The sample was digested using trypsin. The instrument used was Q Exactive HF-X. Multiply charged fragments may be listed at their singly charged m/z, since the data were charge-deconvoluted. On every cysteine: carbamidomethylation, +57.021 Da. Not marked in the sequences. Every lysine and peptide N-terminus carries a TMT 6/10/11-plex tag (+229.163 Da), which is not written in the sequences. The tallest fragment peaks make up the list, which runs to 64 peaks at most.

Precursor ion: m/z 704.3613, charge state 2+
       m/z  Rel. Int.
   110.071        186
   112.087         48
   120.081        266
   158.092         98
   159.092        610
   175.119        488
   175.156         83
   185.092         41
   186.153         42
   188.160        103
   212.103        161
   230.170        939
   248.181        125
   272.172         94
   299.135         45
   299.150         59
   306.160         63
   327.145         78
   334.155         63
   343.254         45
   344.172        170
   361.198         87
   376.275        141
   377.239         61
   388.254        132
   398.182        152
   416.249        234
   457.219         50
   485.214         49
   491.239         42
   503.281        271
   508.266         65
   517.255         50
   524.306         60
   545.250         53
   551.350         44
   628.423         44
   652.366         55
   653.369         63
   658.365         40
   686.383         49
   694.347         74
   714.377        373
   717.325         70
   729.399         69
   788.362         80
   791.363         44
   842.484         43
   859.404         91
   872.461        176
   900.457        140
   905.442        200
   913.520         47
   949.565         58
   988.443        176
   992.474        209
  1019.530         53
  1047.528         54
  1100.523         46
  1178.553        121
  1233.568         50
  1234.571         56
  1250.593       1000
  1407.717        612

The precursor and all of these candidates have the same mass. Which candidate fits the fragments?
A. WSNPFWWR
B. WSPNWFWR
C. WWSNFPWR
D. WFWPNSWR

B, peptide WSPNWFWR. Matched b and y ion counts: 9 for A, 11 for B, 5 for C and 5 for D.

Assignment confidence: 99%
Fragment ions:
175.119,y1
361.198,y2
508.266,y3
694.347,y4
905.442,y6
992.474,y7
416.249,b1
503.281,b2
714.377,b4
900.457,b5
1047.528,b6
158.092,y1-NH3
344.172,y2-NH3
491.239,y3-NH3
791.363,y5-NH3
388.254,a1
686.383,a4
872.461,a5
1019.530,a6
1407.717,prec
299.135,SPN internal
398.182,PNW internal
485.214,SPNW internal
545.250,PNWF internal
112.087,imm R-NH3
120.081,imm F
159.092,imm W
230.170,cleaved tag